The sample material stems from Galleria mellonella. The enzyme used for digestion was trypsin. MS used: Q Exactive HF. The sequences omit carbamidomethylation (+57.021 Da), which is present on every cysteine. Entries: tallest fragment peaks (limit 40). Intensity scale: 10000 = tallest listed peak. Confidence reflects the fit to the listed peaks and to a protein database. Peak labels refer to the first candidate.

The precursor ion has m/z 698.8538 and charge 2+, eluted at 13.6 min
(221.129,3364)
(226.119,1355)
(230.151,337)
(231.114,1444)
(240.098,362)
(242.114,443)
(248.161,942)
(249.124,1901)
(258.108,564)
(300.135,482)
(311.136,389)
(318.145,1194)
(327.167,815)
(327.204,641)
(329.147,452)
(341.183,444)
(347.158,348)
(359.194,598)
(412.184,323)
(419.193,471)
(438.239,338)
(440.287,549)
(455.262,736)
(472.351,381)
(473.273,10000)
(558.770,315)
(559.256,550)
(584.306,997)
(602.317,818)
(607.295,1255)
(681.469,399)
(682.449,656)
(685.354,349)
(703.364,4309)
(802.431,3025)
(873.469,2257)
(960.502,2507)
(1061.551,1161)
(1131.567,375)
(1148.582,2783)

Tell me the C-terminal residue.
K, that is, lysine.

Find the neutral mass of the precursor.
Evaluating 2 × (m/z − 1.00728) gives 1395.693 Da.

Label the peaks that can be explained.
y2+ = 248.161, y4+ = 473.273, y5+ = 602.317, y6+ = 703.364, y7+ = 802.431, y8+ = 873.469, y9+ = 960.502, y10+ = 1061.551, y11+ = 1148.582, b2+ = 249.124, y2-H2O+ = 230.151, y3-NH3+ = 359.194, y4-H2O+ = 455.262, y5-H2O+ = 584.306, y6-H2O+ = 685.354, b2-H2O+ = 231.114, b3-H2O+ = 318.145, b4-H2O+ = 419.193, a2+ = 221.129, int. PQ = 226.119, int. PQT = 327.167, int. STSA = 347.158

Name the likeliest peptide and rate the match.
FTSTSAVTEPQTK
Match probability: 99%

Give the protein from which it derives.
Bilin-binding protein (LOC113519734, Q24996), residues 189 to 201.

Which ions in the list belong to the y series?
y2, y4, y5, y6, y7, y8, y9, y10 and y11.

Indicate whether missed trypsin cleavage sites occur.
It has none.

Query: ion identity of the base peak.
You are looking at y4+ at m/z 473.273, which corresponds to the last 4 residues (PQTK), charge 1+.